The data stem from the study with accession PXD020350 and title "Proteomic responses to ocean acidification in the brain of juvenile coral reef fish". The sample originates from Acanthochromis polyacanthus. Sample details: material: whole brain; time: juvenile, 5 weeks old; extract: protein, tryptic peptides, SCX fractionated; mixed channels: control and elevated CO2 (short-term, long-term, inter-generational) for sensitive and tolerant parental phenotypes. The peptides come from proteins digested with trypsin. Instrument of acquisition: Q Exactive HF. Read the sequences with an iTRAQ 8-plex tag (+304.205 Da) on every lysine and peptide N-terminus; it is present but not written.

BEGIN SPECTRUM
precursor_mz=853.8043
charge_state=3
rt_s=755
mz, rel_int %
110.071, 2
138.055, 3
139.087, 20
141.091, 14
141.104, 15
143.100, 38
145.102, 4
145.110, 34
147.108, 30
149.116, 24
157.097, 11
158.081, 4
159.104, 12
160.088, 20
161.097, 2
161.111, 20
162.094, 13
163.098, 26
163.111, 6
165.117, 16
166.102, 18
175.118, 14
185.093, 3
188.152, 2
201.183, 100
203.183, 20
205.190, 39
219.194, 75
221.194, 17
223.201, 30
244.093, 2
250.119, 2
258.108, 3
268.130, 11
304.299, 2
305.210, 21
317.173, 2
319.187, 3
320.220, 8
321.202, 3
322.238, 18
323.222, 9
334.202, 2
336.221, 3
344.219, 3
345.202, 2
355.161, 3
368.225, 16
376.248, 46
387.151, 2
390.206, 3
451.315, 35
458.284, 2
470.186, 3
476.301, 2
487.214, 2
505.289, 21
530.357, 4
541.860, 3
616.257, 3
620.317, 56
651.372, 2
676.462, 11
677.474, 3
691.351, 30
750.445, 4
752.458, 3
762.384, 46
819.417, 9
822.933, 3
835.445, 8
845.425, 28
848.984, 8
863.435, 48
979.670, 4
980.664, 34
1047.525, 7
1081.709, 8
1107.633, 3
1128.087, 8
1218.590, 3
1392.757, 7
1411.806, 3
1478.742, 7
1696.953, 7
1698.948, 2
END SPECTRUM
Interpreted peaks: 258.108 -> DAA internal, 305.210 -> cleaved tag, 376.248 -> b1, 387.151 -> EDAA internal, 451.315 -> y1, 487.214 -> PSTSN internal, 505.289 -> b2, 616.257 -> PSTSNE internal, 620.317 -> b3, 691.351 -> b4, 762.384 -> b5, 835.445 -> a6, 845.425 -> b6-H2O, 848.984 -> y10++, 863.435 -> b6, 980.664 -> y3, 1047.525 -> b8, 1081.709 -> y4, 1696.953 -> y10
Top hit: AEDAATPSTSNETPKK
Reliability: 0.99
Next best: none in contention
Calculated mass: 2558.3956 Da; Precursor error: -1.8 ppm; Backbone bonds with an ion: 10 of 15; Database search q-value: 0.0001; Organism: Acanthochromis polyacanthus; Residues whose order the peaks leave open: P7-S8, T9-E12, P14-K15